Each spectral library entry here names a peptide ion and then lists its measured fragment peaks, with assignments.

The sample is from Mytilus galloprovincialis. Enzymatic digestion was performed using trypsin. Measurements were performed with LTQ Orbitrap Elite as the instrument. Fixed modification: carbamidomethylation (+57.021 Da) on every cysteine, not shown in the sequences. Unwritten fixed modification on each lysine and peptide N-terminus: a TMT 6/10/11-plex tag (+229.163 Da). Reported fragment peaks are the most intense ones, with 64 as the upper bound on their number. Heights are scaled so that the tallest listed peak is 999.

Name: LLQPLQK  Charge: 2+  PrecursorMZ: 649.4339
[101.070,19] "Imm-Q"
[110.071,56]
[120.081,41]
[136.076,28]
[173.150,28]
[175.156,31]
[183.149,23] "int(PL-CO)"
[186.153,22]
[188.159,55]
[206.616,18]
[211.144,23] "int(PL)"
[229.166,22]
[230.170,822] "intact tag"
[242.150,29] "int(LQ)"
[248.181,128]
[251.248,591]
[257.255,773]
[259.262,44]
[259.274,809]
[315.259,281] "a1"
[339.203,65] "int(LQP)"
[343.254,487] "b1"
[351.312,38]
[376.276,219] "y1"
[428.344,83] "a2"
[455.593,18]
[456.338,360] "b2"
[466.650,17]
[473.365,49]
[475.598,22]
[487.309,26] "y2-NH3"
[504.335,159] "y2"
[506.699,18]
[541.922,18]
[556.401,135] "a3"
[557.344,76]
[560.355,27]
[566.200,19]
[584.397,537] "b3"
[617.417,82] "y3"
[713.464,20]
[714.472,999] "y4"
[749.357,19]
[766.536,40] "a5"
[794.531,61] "b5"
[824.516,42]
[825.504,178] "y5-NH3"
[842.531,139] "y5"
[850.708,19]
[894.599,21]
[899.222,21]
[920.768,21]
[923.586,26]
[929.820,25]
[955.612,163] "y6"
[1049.305,30]
[1068.689,85]
[1123.710,45]
[1137.824,25]
[1139.728,75]
[1140.732,515]
[1143.753,130]
[1284.922,24]
[1297.858,88] "parent"
Probability: 0.99

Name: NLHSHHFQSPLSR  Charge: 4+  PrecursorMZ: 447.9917
[101.071,48] "Imm-Q"
[110.071,999] "Imm-H"
[119.049,22]
[120.081,422] "Imm-F"
[136.076,291]
[158.092,41] "y1-NH3"
[165.103,36]
[175.119,147] "y1"
[183.149,61] "int(PL-CO)"
[188.160,28]
[211.145,29] "int(PL)"
[225.099,37] "int(HS)"
[230.170,258] "intact tag"
[245.125,56] "y2-NH3"
[247.131,22]
[248.181,95]
[253.242,361]
[255.248,35]
[255.261,333]
[257.140,40]
[261.268,403]
[262.151,122] "y2"
[298.176,23] "int(SPL)"
[316.219,34] "a1"
[344.214,173] "b1"
[358.208,21] "y3-NH3"
[375.235,112] "y3"
[376.275,59]
[414.292,23]
[429.090,26]
[429.302,81] "a2"
[430.332,58]
[433.297,36]
[455.262,34] "y4-NH3"
[457.297,194] "b2"
[472.288,371] "y4"
[559.318,174] "y5"
[566.363,35] "a3"
[594.357,132] "b3"
[647.186,28]
[653.394,25] "a4"
[663.378,37] "b4-H2O"
[670.347,62] "y6-NH3"
[681.389,215] "b4"
[687.377,51] "y6"
[766.690,24]
[790.452,132] "a5"
[798.400,29]
[800.434,36] "b5-H2O"
[818.446,243] "b5"
[834.446,108] "y7"
[971.510,38] "y8"
[1027.573,24]
[1086.793,25]
[1106.621,25]
[1188.406,21]
[1211.503,28]
[1218.289,23]
[1369.991,35]
[1554.970,24]
[1584.852,26]
[1616.333,30]
[1651.172,32]
[1658.137,30]
Probability: 0.99